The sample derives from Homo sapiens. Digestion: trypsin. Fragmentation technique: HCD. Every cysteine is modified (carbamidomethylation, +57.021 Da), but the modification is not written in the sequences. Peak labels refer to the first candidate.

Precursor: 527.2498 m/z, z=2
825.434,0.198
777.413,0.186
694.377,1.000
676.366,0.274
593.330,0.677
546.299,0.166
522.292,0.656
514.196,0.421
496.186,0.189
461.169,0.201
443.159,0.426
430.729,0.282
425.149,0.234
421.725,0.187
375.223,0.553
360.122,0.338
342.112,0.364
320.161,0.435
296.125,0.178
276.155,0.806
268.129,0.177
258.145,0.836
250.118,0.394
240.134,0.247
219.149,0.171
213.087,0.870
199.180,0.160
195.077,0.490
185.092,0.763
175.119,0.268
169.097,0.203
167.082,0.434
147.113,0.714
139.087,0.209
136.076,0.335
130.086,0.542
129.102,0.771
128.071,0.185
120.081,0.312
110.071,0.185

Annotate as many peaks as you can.
147.113 -> y1; 276.155 -> y2; 375.223 -> y3; 522.292 -> y4; 593.330 -> y5; 694.377 -> y6; 360.122 -> b3; 461.169 -> b4; 129.102 -> y1-H2O; 130.086 -> y1-NH3; 258.145 -> y2-H2O; 676.366 -> y6-H2O; 342.112 -> b3-H2O; 443.159 -> b4-H2O; 514.196 -> b5-H2O; 320.161 -> internal TAF; 120.081 -> immonium F

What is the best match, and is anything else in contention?
[Acetyl]-EGMTAFVEK [firm, 99%]

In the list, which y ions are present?
y1, y2, y3, y4, y5 and y6.

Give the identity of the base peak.
m/z 694.377 represents y6, namely the last 6 residues (TAFVEK), charge 1+.